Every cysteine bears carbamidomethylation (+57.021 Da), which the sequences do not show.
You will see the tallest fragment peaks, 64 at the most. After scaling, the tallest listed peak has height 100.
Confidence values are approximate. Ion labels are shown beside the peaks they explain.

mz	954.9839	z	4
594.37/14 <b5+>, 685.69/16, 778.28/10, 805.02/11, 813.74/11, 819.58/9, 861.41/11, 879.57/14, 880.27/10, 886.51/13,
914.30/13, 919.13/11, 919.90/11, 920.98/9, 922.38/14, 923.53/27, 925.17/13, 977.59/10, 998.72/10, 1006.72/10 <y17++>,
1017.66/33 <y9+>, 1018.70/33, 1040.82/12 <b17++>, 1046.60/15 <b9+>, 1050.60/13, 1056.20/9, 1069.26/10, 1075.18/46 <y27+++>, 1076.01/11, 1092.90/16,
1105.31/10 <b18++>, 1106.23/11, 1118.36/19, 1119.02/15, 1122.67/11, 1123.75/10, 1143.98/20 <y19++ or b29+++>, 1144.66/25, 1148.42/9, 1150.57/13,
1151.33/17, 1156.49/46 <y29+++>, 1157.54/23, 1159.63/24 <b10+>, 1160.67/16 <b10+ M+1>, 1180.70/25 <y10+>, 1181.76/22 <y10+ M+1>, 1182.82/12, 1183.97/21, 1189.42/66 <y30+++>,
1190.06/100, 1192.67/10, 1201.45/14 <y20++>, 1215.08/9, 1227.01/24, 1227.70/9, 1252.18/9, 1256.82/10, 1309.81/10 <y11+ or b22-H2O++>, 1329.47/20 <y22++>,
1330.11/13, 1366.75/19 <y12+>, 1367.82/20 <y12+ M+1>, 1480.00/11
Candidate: HLVDEPQNLIKQNCDQFEKLGEYGFQNALIVR at M+1 (60%); or HLVDEPQNLIKQN[Deamidated]CDQFEKLGEYGFQNALIVR (20%)
Precursor neutral mass: 3815.906 Da (M+1 peak)

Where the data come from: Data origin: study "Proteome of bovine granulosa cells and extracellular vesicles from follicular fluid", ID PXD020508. The sample material stems from Bos taurus. The sample: material: granulosa cells; setting: small antral follicles 3-6 mm; extract: SDS-PAGE 10 bands, in-gel trypsin digest. The protease here was trypsin. Instrument: LTQ Orbitrap Velos. Fragment masses are of low resolution, good to about 0.5 m/z.